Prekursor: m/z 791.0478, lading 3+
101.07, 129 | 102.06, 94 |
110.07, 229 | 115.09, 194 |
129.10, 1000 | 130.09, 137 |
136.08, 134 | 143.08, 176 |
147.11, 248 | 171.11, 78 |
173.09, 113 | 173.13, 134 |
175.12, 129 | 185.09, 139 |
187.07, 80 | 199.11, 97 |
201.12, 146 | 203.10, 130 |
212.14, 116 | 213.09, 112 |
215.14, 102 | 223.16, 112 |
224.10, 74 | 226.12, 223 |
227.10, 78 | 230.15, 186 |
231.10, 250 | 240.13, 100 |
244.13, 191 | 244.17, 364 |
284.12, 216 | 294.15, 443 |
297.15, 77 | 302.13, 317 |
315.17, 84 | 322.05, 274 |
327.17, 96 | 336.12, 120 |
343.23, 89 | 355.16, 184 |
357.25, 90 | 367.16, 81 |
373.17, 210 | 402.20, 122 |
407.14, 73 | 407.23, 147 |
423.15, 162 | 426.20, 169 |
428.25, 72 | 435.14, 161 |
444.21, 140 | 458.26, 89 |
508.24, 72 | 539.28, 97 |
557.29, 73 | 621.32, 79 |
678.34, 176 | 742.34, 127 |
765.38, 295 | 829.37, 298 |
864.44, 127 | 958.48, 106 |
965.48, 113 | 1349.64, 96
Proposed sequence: AATEALGEKSPEGTTVSGYDIM[Oxidation]K (prob. 99%)
Elemental formula: C100H163N25O39S
Theoretical neutral mass: 2370.1261 Da
Mass error: -1.9 ppm
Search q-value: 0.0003
Source protein: Myosin phosphatase Rho-interacting protein (Mprip, P97434)
Neutral mass: 2370.122 Da
Peak identities: 129.10 [y1-H2O], 294.15 [y2], 302.13 [ATE internal], 829.37 [y7], 765.38 [y7-CH4SO], 147.11 [y1], 226.12 [b3-H2O], 284.12 [PEG internal], 373.17 [b4], 115.09 [a2], 244.13 [b3], 230.15 [y2-CH4SO], 355.16 [b4-H2O], 143.08 [b2], 678.34 [y6-CH4SO], 426.20 [b5-H2O], 423.15 [SGYD internal], 407.23 [y3], 444.21 [b5], 130.09 [y1-NH3], 136.08 [immonium Y], 742.34 [y6], 864.44 [y8-CH4SO], 402.20 [GEKS internal], 336.12 [GYD internal], 958.48 [b10], 539.28 [b6-H2O], 102.06 [immonium E], 458.26 [y4-CH4SO], 343.23 [y3-CH4SO], 315.17 [GEK internal], 297.15 [GEK-H2O internal], 557.29 [b6], 428.25 [LGEK internal]

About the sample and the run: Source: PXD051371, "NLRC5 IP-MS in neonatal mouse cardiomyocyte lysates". organism=Mus musculus. The proteins underwent trypsin digestion. Fragmentation: HCD; instrument: Q Exactive HF.